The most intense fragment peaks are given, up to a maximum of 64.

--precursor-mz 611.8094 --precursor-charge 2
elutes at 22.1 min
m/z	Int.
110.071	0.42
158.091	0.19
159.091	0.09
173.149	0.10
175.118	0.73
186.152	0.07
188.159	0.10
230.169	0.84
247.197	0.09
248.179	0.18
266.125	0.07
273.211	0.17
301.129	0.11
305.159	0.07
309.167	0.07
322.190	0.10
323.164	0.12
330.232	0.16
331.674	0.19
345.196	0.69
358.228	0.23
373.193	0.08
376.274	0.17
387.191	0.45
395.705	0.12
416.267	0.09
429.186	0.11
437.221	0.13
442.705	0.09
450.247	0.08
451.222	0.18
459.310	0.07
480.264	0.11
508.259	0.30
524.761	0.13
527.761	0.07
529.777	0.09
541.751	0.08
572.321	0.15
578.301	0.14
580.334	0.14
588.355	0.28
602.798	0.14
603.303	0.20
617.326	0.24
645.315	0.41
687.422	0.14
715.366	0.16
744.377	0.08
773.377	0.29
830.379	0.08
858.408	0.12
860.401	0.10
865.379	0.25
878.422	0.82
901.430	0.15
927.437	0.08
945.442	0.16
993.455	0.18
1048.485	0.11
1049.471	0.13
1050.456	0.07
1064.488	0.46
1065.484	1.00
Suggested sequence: [+229.1629]-DYHQQFR (prob. 99%)
PTMs: a TMT 6/10/11-plex tag on the N-terminus
Chemical formula: C52[13C]4H80N15[15N]O15
Precursor error: -4.2 ppm
Explained intensity: 55%
Backbone bonds with an ion: 6 of 6
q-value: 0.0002
Measured neutral mass: 1221.604 Da
Stretches of unproven order: none
Peaks accounted for:
imm H: 110.071
y_1-NH3+: 158.091
y_1+: 175.118
whole tag: 230.169
internal HQ: 266.125
internal YH: 301.129
y_2-NH3+: 305.159
y_2+: 322.190
b_1+: 345.196
b_4++: 387.191
internal YHQ: 429.186
b_5-NH3++: 442.705
y_3+: 450.247
b_5++: 451.222
a_2+: 480.264
b_2+: 508.259
b_6++: 524.761
y_4+: 578.301
p-H2O++: 602.798
p-NH3++: 603.303
a_3+: 617.326
b_3+: 645.315
y_5+: 715.366
b_4+: 773.377
y_6+: 878.422
b_5+: 901.430
b_6+: 1048.485

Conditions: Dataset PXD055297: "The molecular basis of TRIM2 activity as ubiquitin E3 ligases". Species listed for the study: Homo sapiens and Mus musculus. Sample conditions: method: TMT isobaric labelling, high pH reversed-phase fractionation, nanoLC-MS/MS DDA; fraction: fraction 7. The digestion used trypsin. Fragmented using HCD.